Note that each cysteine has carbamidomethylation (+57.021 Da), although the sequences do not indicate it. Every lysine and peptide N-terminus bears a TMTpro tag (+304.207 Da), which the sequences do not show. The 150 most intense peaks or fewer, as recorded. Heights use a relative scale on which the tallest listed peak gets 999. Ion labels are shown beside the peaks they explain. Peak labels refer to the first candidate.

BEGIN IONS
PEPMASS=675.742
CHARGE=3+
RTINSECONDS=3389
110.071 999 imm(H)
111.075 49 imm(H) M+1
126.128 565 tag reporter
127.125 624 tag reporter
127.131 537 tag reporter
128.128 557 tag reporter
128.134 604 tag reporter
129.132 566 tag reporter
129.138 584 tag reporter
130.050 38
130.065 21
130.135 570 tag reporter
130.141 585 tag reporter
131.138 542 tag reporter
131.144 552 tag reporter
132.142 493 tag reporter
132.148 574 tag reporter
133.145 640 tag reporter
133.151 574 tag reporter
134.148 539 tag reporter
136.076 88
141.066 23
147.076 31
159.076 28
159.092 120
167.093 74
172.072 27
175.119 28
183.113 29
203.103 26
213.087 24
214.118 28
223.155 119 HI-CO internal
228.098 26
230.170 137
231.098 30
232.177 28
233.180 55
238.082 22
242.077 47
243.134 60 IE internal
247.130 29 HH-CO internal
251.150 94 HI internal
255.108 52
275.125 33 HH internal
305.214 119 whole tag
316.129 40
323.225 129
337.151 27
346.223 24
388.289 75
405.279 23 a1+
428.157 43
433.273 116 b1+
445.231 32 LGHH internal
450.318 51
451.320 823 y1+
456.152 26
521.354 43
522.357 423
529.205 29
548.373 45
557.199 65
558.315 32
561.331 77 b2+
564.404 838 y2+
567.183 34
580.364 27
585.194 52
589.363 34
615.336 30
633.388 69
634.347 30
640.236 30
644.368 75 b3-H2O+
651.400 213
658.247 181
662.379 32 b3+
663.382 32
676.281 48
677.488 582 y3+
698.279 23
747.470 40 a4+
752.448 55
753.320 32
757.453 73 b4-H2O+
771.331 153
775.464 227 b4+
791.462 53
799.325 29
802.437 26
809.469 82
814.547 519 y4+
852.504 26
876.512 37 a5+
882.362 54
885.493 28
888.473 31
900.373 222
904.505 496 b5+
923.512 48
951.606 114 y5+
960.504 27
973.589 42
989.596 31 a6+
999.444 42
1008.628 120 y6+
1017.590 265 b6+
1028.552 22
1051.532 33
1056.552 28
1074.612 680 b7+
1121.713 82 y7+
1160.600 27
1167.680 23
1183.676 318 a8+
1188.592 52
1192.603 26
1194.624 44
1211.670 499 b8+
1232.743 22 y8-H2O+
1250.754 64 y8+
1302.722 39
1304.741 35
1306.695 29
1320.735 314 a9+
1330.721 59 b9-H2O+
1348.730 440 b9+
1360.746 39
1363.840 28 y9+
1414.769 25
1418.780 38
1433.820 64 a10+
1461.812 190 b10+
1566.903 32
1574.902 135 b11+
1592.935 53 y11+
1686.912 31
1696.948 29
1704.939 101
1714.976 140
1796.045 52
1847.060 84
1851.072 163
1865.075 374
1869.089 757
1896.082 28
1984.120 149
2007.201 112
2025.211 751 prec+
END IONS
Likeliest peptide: QQTIELGHHILK
Est. probability: 99%
Molecular formula: C79[13C]14H155N21[15N]4O24
Calculated monoisotopic mass: 2024.2028 Da
Intensity explained: 75%
Cleavages seen: 11 of 11
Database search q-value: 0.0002
From protein: Protein TANC2 (Tanc2, F1LTE0)
Residues: 807-818
Species: Rattus norvegicus

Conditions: Organism(s): Rattus norvegicus. Digest: trypsin. The mass spectrometer was Q Exactive HF.